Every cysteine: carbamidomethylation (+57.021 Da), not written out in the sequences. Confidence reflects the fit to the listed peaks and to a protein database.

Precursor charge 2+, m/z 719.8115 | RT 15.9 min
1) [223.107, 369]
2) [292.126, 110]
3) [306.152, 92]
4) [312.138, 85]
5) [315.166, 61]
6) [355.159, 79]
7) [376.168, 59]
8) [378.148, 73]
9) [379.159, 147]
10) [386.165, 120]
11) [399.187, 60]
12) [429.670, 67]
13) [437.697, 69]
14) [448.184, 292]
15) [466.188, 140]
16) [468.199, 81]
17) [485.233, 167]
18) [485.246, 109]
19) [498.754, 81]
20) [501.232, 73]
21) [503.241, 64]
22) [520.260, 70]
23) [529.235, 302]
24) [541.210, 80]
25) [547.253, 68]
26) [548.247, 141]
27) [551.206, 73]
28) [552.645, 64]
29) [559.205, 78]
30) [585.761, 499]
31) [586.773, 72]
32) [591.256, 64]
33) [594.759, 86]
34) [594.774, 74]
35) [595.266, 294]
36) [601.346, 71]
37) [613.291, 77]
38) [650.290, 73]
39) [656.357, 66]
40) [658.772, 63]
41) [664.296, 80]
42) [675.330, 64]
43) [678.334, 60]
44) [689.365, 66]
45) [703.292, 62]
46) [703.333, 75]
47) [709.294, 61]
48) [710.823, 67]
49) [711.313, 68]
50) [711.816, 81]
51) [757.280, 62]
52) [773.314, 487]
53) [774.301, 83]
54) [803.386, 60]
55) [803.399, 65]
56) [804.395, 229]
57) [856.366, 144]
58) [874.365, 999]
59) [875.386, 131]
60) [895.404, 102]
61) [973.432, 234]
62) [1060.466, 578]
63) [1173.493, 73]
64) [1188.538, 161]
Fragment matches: 386.165 y3, 485.233 y4, 613.291 y5, 773.314 y6, 874.365 y7, 437.697 y7^2+, 973.432 y8, 1060.466 y9, 1188.538 y10, 594.774 y10^2+, 379.159 b3, 466.188 b4, 856.366 y7-18, 585.761 y10-18^2+, 448.184 b4-18, 547.253 b5-18, 223.107 a2, 710.823 precursor-18^2+, 711.313 precursor-17^2+, 292.126 internal-YQ, 315.166 internal-QSV, 711.816 precursor-17^2+ 13C
Top hit: SYQSVTCQVTHE (confidence 0.99)
PTMs: only the fixed ones | Chemical formula: C59H91N17O23S | Precursor mass error: -7.6 ppm | Bond coverage: 8 of 11 | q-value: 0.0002 | Observed mass: 1437.608 Da | Peptide ends: one end was not made by the enzyme

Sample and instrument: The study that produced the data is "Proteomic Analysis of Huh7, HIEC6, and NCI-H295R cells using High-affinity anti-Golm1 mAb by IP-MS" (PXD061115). The sample material stems from Homo sapiens. Conditions of this sample: strain: NCI-H295R; treatment: control IgG pull-down; extract: immunoprecipitation. Digestion was done with trypsin. Which instrument? Bruker Daltonics timsTOF series.